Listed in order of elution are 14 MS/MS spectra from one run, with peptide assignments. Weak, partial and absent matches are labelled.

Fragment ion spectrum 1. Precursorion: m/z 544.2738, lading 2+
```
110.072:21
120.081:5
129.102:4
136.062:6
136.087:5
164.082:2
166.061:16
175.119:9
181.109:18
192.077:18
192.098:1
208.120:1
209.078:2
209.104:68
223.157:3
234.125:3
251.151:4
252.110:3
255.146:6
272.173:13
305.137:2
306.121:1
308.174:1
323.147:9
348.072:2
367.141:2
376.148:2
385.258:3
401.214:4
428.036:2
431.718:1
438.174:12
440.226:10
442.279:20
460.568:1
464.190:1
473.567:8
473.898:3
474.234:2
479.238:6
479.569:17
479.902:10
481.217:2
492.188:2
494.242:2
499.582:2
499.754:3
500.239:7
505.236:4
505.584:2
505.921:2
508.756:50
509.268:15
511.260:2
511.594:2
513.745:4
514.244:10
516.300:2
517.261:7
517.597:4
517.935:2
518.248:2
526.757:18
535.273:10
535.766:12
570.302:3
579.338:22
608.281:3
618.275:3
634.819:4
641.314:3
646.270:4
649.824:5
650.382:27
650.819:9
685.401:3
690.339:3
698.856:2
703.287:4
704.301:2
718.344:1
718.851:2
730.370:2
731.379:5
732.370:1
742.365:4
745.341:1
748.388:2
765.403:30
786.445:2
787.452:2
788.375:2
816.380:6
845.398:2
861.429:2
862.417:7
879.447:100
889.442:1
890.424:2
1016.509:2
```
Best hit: AHNDAHGLPR, almost certain
Mass error: +1.1 ppm | Share of listed intensity explained: 64% | Bonds covered: 9 of 9 | Neutral mass: 1086.533 Da
Annotated peaks:
y8: 879.447
b2: 209.104
y9^2: 508.756
y7: 765.403
y6: 650.382
y5: 579.338
immonium H: 110.072
y4: 442.279
a2: 181.109
y2: 272.173
b4: 438.174
precursor-NH3^2: 535.766
y8^2: 440.226
precursor-H2O^2: 535.273
y1: 175.119
b3: 323.147
y8-NH3: 862.417
y9-NH3^2: 500.239
b8: 816.380
y2-NH3: 255.146
b6: 646.270
b7: 703.287
y3: 385.258
a6: 618.275
int. HN: 252.110
y9-H2O^2: 499.754
b3-H2O: 305.137
y8-H2O: 861.429
b5-NH3: 492.188
y9: 1016.509
y8-NH3^2: 431.718
b3-NH3: 306.121
int. HGL: 308.174

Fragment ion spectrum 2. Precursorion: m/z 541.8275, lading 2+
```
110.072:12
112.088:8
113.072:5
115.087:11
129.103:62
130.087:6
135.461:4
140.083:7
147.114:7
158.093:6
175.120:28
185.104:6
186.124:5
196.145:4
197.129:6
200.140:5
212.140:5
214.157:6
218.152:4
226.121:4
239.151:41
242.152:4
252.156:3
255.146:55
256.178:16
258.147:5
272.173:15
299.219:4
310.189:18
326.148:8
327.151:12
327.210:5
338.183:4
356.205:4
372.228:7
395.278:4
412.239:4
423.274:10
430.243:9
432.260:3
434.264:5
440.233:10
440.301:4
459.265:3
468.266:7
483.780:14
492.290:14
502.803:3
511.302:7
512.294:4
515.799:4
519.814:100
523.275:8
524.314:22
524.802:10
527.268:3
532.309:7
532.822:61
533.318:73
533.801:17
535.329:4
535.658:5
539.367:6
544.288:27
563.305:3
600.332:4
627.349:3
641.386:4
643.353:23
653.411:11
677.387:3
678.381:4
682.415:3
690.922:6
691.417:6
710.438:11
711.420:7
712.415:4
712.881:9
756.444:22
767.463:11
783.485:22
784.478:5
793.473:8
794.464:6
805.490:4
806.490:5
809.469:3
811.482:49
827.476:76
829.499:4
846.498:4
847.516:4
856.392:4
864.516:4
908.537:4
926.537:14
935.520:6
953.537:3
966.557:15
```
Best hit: VRALVNGTPR, almost certain
Mass error: +4.4 ppm | Share of listed intensity explained: 54% | Bonds covered: 9 of 9 | Neutral mass: 1081.640 Da
Annotated peaks:
y8: 827.476
precursor-NH3^2: 533.318
precursor-H2O^2: 532.822
y2-NH3: 255.146
b8: 811.482
b2-NH3: 239.151
y1: 175.120
y5: 544.288
y6: 643.353
y7: 756.444
a8: 783.485
b3-NH3: 310.189
b2: 256.178
y2: 272.173
y9-NH3: 966.557
y9-NH3^2: 483.780
y9^2: 492.290
b7: 710.438
b6: 653.411
b4-NH3: 423.274
y4: 430.243
b8-H2O: 793.473
immonium R-NH3: 112.088
b5: 539.367
y1-NH3: 158.093
b8-NH3: 794.464
b3: 327.210
b9: 908.537
b4: 440.301
a3: 299.219
y8-H2O: 809.469
y5-NH3: 527.268

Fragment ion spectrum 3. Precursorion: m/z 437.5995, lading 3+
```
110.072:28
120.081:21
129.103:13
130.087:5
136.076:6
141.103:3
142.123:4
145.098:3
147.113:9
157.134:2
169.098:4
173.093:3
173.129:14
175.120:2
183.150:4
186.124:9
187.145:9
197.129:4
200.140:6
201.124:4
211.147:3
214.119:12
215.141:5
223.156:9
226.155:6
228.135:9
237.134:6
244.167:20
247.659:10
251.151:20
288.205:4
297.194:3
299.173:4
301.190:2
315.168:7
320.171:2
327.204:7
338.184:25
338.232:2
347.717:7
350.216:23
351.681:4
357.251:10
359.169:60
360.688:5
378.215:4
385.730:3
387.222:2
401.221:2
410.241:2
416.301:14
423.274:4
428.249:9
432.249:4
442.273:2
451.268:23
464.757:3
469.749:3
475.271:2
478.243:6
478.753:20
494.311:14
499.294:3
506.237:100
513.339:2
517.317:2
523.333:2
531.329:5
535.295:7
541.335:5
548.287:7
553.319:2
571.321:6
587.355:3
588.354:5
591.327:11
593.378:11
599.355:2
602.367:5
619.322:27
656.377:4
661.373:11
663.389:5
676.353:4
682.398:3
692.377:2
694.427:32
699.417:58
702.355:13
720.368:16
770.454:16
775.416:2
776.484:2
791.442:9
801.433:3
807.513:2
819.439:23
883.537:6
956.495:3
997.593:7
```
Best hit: ITVNLAPADLRK, almost certain
Mass error: +3.7 ppm | Share of listed intensity explained: 24% | Bonds covered: 10 of 11 | Neutral mass: 1309.777 Da
Annotated peaks:
y6: 699.417
y6^2: 350.216
y7: 770.454
y3: 416.301
y1-H2O: 129.103
b4: 428.249
y1: 147.113
a2: 187.145
int. TVN: 315.168
int. VNL: 327.204
y9: 997.593
y8: 883.537
y3-NH3^2: 200.140
y1-NH3: 130.087
b2: 215.141
y4: 531.329
y5: 602.367
b5: 541.335
b2-H2O: 197.129
int. NLA: 299.173
y9^2: 499.294
y7^2: 385.730
y6-NH3: 682.398
y11^2: 599.355
y8^2: 442.273
b5-H2O: 523.333
b4-H2O: 410.241
a5: 513.339
Apparently also in the isolation window: RSDFITVHLPK, charge 3, m/z 438.25; its peaks: y2 244.167, y3 357.251, b3 359.169, y4 494.311, b4 506.237, y5 593.378, b5 619.322, y6 694.427, b6 720.368, y7 807.513, b7 819.439, b8 956.495

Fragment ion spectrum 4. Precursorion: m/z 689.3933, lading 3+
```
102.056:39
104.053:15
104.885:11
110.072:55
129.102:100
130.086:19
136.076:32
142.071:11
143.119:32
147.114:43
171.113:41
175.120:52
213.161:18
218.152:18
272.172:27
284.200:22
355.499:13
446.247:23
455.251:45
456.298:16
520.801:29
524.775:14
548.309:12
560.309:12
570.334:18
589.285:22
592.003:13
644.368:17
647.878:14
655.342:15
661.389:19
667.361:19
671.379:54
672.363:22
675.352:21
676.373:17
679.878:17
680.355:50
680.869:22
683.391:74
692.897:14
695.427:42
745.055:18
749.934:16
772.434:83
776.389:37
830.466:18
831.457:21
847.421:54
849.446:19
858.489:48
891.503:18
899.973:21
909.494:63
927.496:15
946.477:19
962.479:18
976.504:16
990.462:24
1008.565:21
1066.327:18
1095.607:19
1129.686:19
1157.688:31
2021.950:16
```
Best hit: QRLSPLYISVHTTNPALR, almost certain
Mass error: +7.2 ppm | Share of listed intensity explained: 43% | Bonds covered: 11 of 17 | Neutral mass: 2065.158 Da
Annotated peaks:
y7: 772.434
precursor-H2O^3: 683.391
y8: 909.494
immonium H: 110.072
y6: 671.379
y1: 175.120
b7: 858.489
y8^2: 455.251
b6: 695.427
immonium Y: 136.076
b10: 1157.688
b9-H2O^2: 520.801
y8-H2O^2: 446.247
y9: 1008.565
a10: 1129.686
y10: 1095.607
y16^2: 891.503
y5: 570.334
y4: 456.298
b11^2: 647.878
y10^2: 548.309

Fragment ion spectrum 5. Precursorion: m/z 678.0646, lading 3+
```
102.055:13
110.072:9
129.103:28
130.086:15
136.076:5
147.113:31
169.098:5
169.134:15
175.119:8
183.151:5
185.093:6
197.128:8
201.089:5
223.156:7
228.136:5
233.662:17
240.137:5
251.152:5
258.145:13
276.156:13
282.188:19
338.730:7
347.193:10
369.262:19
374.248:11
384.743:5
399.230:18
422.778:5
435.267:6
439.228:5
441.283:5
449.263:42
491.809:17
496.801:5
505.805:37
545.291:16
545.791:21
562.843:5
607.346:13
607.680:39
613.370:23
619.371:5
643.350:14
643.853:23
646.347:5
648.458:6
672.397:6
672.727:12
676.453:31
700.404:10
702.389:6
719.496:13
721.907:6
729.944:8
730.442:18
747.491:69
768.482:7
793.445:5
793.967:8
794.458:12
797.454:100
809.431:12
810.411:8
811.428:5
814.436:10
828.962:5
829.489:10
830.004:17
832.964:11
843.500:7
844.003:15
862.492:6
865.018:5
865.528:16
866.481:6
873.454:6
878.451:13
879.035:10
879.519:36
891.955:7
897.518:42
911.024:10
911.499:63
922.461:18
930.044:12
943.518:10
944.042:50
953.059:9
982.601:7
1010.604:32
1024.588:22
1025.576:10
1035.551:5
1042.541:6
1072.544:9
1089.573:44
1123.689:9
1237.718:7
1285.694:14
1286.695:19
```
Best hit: RIVPPLAPVPFRDQVAEK, almost certain
Mass error: +4.4 ppm | Share of listed intensity explained: 31% | Bonds covered: 11 of 17 | Neutral mass: 2031.172 Da
Annotated peaks:
b7: 747.491
y9: 1089.573
b6: 676.453
y1: 147.113
y1-H2O: 129.103
y9^2 13C: 545.791
y11 13C: 1286.695
b5^2: 282.188
b3: 369.262
b4^2: 233.662
y9^2: 545.291
y1-NH3: 130.086
y11^2: 643.350
y11: 1285.694
immonium E: 102.055
y2-H2O: 258.145
a7: 719.496
y2: 276.156
b7^2: 374.248
y3: 347.193
y9-NH3: 1072.544
b14^2: 793.967
b15^2: 843.500
b6^2: 338.730
a6: 648.458
b8^2: 422.778

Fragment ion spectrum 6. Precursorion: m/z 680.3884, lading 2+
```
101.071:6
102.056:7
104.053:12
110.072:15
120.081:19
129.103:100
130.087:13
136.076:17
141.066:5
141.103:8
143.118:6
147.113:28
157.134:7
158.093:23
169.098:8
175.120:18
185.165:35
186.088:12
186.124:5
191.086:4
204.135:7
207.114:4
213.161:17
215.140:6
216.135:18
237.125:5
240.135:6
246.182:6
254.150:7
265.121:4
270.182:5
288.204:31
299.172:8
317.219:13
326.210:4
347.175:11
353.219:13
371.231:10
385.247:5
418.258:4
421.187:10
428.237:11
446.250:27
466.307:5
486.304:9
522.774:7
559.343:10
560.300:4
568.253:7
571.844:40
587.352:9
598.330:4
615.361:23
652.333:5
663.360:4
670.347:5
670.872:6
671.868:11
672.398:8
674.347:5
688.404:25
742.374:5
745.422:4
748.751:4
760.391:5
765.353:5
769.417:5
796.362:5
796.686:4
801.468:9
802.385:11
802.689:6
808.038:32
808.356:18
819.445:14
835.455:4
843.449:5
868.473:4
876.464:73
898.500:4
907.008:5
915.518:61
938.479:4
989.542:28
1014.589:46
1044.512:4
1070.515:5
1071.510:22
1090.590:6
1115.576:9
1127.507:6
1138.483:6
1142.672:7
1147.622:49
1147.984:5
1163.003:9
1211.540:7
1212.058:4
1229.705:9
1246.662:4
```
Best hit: IVGTLGMTTPITR, almost certain
Mass error: +2.3 ppm | Share of listed intensity explained: 28% | Bonds covered: 9 of 12 | Neutral mass: 1358.762 Da
Annotated peaks:
y8: 876.464
y11: 1147.622
a2: 185.165
y9: 989.542
y6: 688.404
y1-NH3: 158.093
y1: 175.120
b2: 213.161
y7: 819.445
b4-H2O: 353.219
immonium M: 104.053
precursor-NH3^2: 671.868
b4: 371.231
y5: 587.352
y4: 486.304
y10: 1090.590
b3: 270.182
b5-H2O: 466.307

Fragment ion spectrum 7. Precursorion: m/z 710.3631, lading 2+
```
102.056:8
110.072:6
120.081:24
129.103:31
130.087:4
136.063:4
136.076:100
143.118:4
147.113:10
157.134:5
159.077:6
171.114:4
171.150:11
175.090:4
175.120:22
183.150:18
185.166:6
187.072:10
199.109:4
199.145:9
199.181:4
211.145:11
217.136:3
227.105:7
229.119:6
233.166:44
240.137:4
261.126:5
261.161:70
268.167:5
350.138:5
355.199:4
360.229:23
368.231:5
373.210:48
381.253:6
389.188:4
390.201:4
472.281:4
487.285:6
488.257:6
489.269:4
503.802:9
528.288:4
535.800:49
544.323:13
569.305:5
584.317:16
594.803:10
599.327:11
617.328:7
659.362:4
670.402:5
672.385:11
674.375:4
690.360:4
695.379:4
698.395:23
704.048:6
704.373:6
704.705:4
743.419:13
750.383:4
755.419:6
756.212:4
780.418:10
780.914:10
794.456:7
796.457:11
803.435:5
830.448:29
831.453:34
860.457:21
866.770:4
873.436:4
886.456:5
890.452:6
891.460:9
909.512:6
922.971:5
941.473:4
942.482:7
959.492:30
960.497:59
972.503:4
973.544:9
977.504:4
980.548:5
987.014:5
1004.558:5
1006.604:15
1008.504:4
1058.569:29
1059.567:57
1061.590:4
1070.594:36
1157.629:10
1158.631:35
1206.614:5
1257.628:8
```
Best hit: DAYPLGLM[Oxidation]AVPEK, almost certain
Mass error: +0.1 ppm | Share of listed intensity explained: 32% | Bonds covered: 9 of 12 | Neutral mass: 1418.712 Da
Annotated peaks:
immonium Y: 136.076
y10^2: 535.800
y3: 373.210
y10: 1070.594
y1-H2O: 129.103
y8: 860.457
int. PLGLM[Oxidation]A: 599.327
y8-CH4SO: 796.457
b2: 187.072
y1: 147.113
y10-CH4SO^2: 503.802
y9: 973.544
immonium E: 102.056
y11^2: 617.328
a2: 159.077
int. PLGL: 381.253
int. PLG: 268.167
b3: 350.138
y7: 803.435
y4: 472.281
int. GLM[Oxidation]A: 389.188
int. PLGLM[Oxidation]: 528.288
y1-NH3: 130.087
y6: 690.360
y3-H2O: 355.199

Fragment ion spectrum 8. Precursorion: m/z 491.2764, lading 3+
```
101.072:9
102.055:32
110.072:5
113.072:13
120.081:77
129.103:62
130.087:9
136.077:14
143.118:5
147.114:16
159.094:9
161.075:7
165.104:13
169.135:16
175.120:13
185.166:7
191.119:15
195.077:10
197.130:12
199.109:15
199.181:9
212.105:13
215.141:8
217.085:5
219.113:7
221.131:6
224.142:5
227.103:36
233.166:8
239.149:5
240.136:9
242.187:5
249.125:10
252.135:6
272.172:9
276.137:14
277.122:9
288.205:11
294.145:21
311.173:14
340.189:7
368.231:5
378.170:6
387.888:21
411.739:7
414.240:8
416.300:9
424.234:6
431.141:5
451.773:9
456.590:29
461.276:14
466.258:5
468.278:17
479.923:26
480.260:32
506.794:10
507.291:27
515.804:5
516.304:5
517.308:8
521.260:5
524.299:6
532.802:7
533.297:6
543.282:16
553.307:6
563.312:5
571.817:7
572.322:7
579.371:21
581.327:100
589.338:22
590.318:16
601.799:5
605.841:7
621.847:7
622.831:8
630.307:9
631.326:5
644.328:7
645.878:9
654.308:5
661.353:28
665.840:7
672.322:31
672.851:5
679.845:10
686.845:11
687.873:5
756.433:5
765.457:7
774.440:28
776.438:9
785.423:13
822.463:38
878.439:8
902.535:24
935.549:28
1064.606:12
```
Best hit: NPVPEIGWYKLR, almost certain
Mass error: +6.1 ppm | Share of listed intensity explained: 30% | Bonds covered: 9 of 11 | Neutral mass: 1470.807 Da
Annotated peaks:
y9^2: 581.327
y6: 822.463
immonium E: 102.055
y7: 935.549
y9^3: 387.888
y4: 579.371
b3-NH3: 294.145
y7^2: 468.278
immonium Y: 136.077
b3: 311.173
y1: 175.120
b2: 212.105
y8: 1064.606
y2: 288.205
b2-NH3: 195.077
immonium W: 159.094
y3: 416.300
y9-H2O^2: 572.322
y8^2: 532.802
int. PEI: 340.189
y6^2: 411.739

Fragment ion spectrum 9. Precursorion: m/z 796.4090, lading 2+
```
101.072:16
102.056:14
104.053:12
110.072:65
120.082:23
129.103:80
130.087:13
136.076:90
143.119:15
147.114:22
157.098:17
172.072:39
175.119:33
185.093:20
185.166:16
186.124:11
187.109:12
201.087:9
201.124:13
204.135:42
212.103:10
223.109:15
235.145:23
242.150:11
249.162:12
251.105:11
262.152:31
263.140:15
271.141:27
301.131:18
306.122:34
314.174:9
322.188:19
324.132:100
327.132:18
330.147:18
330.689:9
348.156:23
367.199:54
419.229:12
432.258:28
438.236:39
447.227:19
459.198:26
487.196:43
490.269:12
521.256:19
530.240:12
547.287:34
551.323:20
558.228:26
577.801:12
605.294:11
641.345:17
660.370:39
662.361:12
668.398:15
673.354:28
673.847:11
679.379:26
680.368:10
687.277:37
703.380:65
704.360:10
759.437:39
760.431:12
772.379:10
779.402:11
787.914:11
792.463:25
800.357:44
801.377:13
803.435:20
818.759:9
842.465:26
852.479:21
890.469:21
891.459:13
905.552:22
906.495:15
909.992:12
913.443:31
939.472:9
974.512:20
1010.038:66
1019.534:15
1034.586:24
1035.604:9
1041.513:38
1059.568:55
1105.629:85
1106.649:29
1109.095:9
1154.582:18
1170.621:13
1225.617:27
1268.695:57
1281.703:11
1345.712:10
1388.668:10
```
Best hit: GEHYAELIQLAYGK, almost certain
Mass error: -0.5 ppm | Share of listed intensity explained: 53% | Bonds covered: 12 of 13 | Neutral mass: 1590.803 Da
Annotated peaks:
b3: 324.132
immonium Y: 136.076
y10: 1105.629
y1-H2O: 129.103
immonium H: 110.072
y12^2: 703.380
y11: 1268.695
y3: 367.199
b7: 800.357
b4: 487.196
y2: 204.135
y4: 438.236
b9: 1041.513
b6: 687.277
b3-H2O: 306.122
b8: 913.443
b11: 1225.617
b5: 558.228
a4: 459.198
y6: 679.379
y7: 792.463
y9: 1034.586
y8: 905.552
y1: 147.114
y5: 551.323
b9^2: 521.256
int. HY: 301.131
b10: 1154.582
immonium Q: 101.072
immonium E: 102.056
y1-NH3: 130.087
y2-NH3: 187.109
b10^2: 577.801
y6-NH3: 662.361
a5: 530.240
int. IQ: 242.150
y2-H2O: 186.124
int. AEL: 314.174
int. AE: 201.087

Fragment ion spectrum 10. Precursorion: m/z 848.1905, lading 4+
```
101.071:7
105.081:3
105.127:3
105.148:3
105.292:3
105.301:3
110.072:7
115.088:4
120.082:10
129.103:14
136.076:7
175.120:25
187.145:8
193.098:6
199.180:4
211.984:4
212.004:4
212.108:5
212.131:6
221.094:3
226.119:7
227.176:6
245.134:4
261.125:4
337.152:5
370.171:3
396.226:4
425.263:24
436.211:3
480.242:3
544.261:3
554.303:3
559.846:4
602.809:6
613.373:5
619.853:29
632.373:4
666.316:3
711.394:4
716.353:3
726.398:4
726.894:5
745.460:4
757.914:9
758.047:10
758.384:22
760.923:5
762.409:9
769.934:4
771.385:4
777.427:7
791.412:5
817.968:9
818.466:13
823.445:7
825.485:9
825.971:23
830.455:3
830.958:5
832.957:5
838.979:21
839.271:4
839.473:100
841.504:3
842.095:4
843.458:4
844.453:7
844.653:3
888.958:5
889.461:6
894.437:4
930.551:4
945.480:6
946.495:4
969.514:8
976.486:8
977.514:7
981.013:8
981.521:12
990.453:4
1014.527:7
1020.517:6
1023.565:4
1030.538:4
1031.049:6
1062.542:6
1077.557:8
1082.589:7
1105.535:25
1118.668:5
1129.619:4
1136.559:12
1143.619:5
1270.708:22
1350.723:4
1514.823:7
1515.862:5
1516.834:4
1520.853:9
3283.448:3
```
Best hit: TLQREYGQEPQVAIMMPILEGLDGVQKMSK, highly likely
Mass error: +4.0 ppm | Share of listed intensity explained: 20% | Bonds covered: 11 of 29 | Neutral mass: 3388.733 Da
Annotated peaks:
b9: 1105.535
y1-H2O: 129.103
y18^2 13C: 981.521
y14^2: 757.914
y21^3: 762.409
b8: 976.486
y18^2: 981.013
a2: 187.145
immonium Y: 136.076
immonium Q: 101.071
y15^2: 823.445
y7: 777.427
y14: 1514.823
y16^2 13C: 889.461
y10: 1062.542
y17^2: 945.480
b6: 791.412
y16^2: 888.958
y19^2: 1030.538
b9-H2O^2: 544.261

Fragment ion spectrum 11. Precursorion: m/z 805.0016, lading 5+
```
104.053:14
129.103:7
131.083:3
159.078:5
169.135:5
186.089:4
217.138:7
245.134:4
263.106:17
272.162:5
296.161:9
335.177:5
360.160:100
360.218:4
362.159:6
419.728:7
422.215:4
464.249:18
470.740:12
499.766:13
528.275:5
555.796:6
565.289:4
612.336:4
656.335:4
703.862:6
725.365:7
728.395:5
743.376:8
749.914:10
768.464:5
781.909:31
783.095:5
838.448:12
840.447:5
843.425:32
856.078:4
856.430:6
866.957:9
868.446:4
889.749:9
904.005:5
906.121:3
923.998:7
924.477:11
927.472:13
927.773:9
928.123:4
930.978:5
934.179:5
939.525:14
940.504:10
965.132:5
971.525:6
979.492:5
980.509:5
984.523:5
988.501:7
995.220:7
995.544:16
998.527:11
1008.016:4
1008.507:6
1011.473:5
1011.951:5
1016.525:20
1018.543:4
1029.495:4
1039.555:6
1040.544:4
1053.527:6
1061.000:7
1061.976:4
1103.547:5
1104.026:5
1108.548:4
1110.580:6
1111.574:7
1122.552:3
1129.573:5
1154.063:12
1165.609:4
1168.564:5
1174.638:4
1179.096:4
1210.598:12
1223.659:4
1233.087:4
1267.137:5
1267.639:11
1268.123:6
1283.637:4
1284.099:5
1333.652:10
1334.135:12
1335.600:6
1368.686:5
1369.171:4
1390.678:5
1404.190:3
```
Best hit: SALQNAASIAAMILTTETLVAEKPEKEKDTGM[Oxidation]GGGMPPM[Oxidation], about even; else SALQNAASIAAMILTTETLVAEKPEKEKDTGMGGGM[Oxidation]PPM[Oxidation], about even
Neutral mass: 4019.972 Da
Annotated peaks for the leading candidate:
y3: 360.160
y2: 263.106
immonium M: 104.053
b10: 927.472
b9-H2O: 838.448
b11: 998.527
y3-CH4SO: 296.161
b8: 743.376
b12-H2O: 1111.574
y20^2: 1061.000
b8-H2O: 725.365
b12: 1129.573
b11-H2O: 980.509
b3: 272.162
b2: 159.078
b7: 656.335
int. PEKEK: 612.336
y32^3: 1122.552
a2: 131.083
Apparently also in the isolation window: KVNGESLDPVALVEKLNALGGANGIGVVDM[Oxidation]VENRLVGMK, charge 5, m/z 805.24; its peaks: y3 335.177, b7 728.395, b8 843.425, b11 1110.580, b12 1223.659

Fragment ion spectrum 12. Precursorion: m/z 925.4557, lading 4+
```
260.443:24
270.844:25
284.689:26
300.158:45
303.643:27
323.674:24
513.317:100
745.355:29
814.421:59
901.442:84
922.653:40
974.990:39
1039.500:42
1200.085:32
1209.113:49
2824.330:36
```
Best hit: ADLVTNMVYEFPELQGVMGREYALASGEDPAVAR, about even
Neutral mass: 3697.794 Da
Annotated peaks:
y5: 513.317
y9: 901.442
y8: 814.421
b3: 300.158
y19^2: 974.990
y23-NH3^2: 1200.085
b7: 745.355

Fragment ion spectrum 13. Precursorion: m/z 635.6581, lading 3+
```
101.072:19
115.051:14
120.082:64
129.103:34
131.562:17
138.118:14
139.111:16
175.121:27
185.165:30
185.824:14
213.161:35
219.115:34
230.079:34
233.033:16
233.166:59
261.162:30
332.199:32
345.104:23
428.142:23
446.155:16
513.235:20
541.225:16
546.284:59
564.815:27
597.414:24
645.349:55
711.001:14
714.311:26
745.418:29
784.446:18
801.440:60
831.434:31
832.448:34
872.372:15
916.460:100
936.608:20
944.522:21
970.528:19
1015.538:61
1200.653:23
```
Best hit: GGDDTLFALVDGVVSFHR, almost certain
Mass error: +5.1 ppm | Share of listed intensity explained: 65% | Bonds covered: 11 of 17 | Neutral mass: 1903.952 Da
Annotated peaks:
y8: 916.460
immonium F: 120.082
y9: 1015.538
y7: 801.440
int. LF-CO: 233.166
y4: 546.284
y5: 645.349
int. LV: 213.161
int. FA: 219.115
b3: 230.079
int. LFA: 332.199
int. LV-CO: 185.165
int. LF: 261.162
y10^2: 564.815
y1: 175.121
b5-H2O: 428.142
b4: 345.104
b5: 446.155
b6-H2O: 541.225
b2: 115.051

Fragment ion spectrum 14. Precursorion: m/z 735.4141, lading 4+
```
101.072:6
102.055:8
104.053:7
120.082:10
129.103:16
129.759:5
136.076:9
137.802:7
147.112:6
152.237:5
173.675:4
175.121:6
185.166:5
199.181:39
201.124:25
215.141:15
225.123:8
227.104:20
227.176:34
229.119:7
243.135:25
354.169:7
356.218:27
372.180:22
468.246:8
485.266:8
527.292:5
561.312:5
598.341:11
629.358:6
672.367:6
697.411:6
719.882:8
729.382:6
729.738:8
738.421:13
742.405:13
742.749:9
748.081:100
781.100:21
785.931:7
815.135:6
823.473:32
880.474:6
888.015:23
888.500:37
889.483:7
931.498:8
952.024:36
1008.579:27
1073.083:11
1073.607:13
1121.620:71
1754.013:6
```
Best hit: LLELEVPELQEGLVELKAIAREAGYR, highly likely
Mass error: +3.3 ppm | Share of listed intensity explained: 70% | Bonds covered: 10 of 25 | Neutral mass: 2937.627 Da
Annotated peaks:
y20^3: 748.081
y20^2: 1121.620
a2: 199.181
y17^2: 952.024
b2: 227.176
y15^2: 823.473
y18^2: 1008.579
b3: 356.218
int. LE: 243.135
int. EV-CO: 201.124
int. ELE: 372.180
y21^3: 781.100
int. PE: 227.104
int. LE-CO: 215.141
y13^2: 738.421
y19^2: 1073.083
b5: 598.341
immonium Y: 136.076
int. PELQ: 468.246
int. LE-H2O: 225.123
immonium E: 102.055
int. EV: 229.119
int. ELE-H2O: 354.169
y1: 175.121
immonium Q: 101.072
b6: 697.411

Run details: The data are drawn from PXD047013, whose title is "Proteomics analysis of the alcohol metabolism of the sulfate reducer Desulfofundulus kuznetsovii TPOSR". organism=Desulfofundulus sp. TPOSR. The study asks which enzymes a newly isolated thermophilic sulfate reducer uses to oxidise methanol, since its methyl transferase operon is incomplete. Cells were grown with sulfate and methanol, ethanol or lactate as electron donor, in medium with or without cobalt and vitamin B12, and whole-cell proteomes were compared by label-free quantification. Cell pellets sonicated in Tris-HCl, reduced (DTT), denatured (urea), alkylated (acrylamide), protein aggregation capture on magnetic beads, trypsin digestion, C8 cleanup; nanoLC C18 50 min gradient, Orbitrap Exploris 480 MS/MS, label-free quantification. The sample: strain: TPOSR (DSM 110707); genome: GCF_011393055.1; material: cells; treatment: lactate (20 mM) as electron donor; time: mid-exponential phase. The digest was prepared with trypsin. Peptides were fragmented with HCD and the spectra were recorded on Orbitrap Exploris 480.